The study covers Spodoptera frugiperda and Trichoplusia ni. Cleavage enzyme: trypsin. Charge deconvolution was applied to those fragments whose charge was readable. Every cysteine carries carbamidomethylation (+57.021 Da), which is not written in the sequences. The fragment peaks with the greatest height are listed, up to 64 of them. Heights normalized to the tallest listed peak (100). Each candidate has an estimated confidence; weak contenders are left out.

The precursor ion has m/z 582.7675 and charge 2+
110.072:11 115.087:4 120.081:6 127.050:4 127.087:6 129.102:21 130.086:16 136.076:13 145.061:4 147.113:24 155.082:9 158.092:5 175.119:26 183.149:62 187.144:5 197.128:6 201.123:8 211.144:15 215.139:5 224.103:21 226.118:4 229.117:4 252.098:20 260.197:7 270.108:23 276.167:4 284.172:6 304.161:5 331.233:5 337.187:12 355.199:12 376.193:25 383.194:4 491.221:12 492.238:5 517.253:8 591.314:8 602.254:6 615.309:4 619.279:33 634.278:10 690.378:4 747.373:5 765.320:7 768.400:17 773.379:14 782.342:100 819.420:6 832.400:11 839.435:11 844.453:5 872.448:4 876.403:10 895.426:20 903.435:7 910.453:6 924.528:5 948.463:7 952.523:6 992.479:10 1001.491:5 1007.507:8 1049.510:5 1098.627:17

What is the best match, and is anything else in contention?
N(+0.98)GPIYQDNSR (confident)

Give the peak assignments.
  175.12 y1
  376.19 y3
  491.22 y4
  619.28 y5
  782.34 y6
  895.43 y7
  992.48 y8
  1049.51 y9
  270.11 b3
  383.19 b4
  158.09 y1-NH3
  602.25 y5-NH3
  765.32 y6-NH3
  252.10 b3-H2O
  145.06 a2
  355.20 a4
  127.09 int GP-CO
  155.08 int GP
  183.15 int PI-CO
  211.14 int PI
  136.08 immonium Y

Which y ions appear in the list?
y1, y3, y4, y5, y6, y7, y8 and y9.

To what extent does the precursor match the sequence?
The m/z should be 582.7676 in theory, so the error is -0.2 ppm.

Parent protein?
Ankyrin repeat domain-containing protein 17 isoform X1 (LOC118270146, A0A9R0ECA8, Spodoptera frugiperda), residues 2305 to 2314 (shared; other genes: 1).

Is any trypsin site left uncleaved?
No missed cleavages.